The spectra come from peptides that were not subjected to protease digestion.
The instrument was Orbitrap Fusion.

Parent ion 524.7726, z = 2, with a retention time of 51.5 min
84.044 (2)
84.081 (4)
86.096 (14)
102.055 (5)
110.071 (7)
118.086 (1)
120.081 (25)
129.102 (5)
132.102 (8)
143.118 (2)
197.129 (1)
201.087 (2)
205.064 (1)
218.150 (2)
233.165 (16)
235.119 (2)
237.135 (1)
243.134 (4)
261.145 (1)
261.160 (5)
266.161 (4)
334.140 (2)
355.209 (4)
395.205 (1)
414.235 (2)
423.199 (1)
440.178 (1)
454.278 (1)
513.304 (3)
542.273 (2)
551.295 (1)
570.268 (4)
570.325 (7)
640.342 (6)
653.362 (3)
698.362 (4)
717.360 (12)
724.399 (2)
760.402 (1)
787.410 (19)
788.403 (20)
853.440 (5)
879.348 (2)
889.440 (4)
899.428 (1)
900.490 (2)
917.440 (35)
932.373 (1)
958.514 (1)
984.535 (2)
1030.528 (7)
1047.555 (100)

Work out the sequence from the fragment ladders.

For precursor m/z 524.7726 and charge 2+: neutral mass 1047.531 Da.

b series (read from the N-terminus; start 1.007, a proton):
b? 414.235: +413.228 = a stretch that the mass alone does not identify
b? 513.304: +99.069 = V
b? 570.325: +57.021 = G
b? 717.360: +147.035 = M(+15.99)
b? 788.403: +71.043 = A
b? 917.440: +129.037 = E
The last b ion falls 113.09 short of MH+ minus water, which corresponds to L/I

Together the steps give <413.228>VGM(+15.99)AEL, with each open stretch written as its mass. L stands for leucine or isoleucine, which have the same mass.

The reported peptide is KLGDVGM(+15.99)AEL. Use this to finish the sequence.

Gap 413.228 -> KLGD (413.227)
The peptide's calculated mass is 1047.527 Da.

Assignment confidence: 99%
Ions assigned: 84.044 -> Imm-E-H2O, 84.081 -> Imm-K-NH3, 86.096 -> Imm-L/I, 102.055 -> Imm-E, 132.102 -> y1, 243.134 -> y2-H2O, 261.145 -> y2, 414.235 -> b4, 513.304 -> b5, 570.325 -> b6, 653.362 -> b7-CH4SO, 717.360 -> b7, 724.399 -> b8-CH4SO, 760.402 -> a8, 788.403 -> b8, 853.440 -> b9-CH4SO, 889.440 -> a9, 899.428 -> b9-H2O, 917.440 -> b9
Likely co-fragmented peptide: FLFGEVHKA, 2+, precursor 524.29. Ions: 218.150 -> y2, 261.160 -> b2, 355.209 -> y3, 454.278 -> y4, 640.342 -> y6, 787.410 -> y7, 900.490 -> y8, 958.514 -> b8